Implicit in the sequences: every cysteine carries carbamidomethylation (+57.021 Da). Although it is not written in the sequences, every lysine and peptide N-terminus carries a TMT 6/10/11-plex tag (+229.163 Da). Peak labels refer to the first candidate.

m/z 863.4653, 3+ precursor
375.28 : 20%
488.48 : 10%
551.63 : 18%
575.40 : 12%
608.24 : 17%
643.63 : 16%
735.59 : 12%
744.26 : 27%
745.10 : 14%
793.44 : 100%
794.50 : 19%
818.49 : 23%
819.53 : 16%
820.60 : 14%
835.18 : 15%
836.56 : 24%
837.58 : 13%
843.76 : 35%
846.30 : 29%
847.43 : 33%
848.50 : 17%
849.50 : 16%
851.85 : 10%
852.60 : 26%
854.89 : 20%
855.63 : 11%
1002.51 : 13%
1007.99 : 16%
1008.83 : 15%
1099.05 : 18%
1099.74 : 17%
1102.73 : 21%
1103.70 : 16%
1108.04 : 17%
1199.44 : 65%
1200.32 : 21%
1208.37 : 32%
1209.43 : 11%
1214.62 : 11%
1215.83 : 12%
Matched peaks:
y3: 375.28
y4: 488.48
y5: 575.40
y7: 818.49
y11: 1102.73
y16 2+: 793.44
y17 2+: 843.76
b5: 846.30
b7: 1002.51
b9: 1214.62
b18 2+: 1007.99
b20 2+: 1108.04
b12 2+ or y15 2+: 744.26
y7 M+1: 819.53
y11 M+1: 1103.70
Matches:
1. VQPYEGVVIANSGGGINESITVR (strong)
Modifications: only the fixed ones; Theoretical neutral mass: 2587.3809 Da; Precursor error: -2.6 ppm; Share of listed intensity explained: 43%; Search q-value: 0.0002; Organism: Synechococcus elongatus; Observed mass: 2587.374 Da; Residues whose order the peaks leave open: V1-E5, V8-I9, A10-S12, G13-I16, N17-E18, T21-R23

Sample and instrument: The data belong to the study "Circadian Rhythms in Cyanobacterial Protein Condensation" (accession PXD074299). The origin of the sample is Synechococcus elongatus PCC 7942 = FACHB-805. Recorded for this sample: strain: PCC 7942; time: dawn; extract: soluble supernatant fraction. Protease for the digest: trypsin. Note that the data were acquired on Orbitrap Fusion Lumos with CID fragmentation. Expect fragment mass errors of up to 0.5 m/z.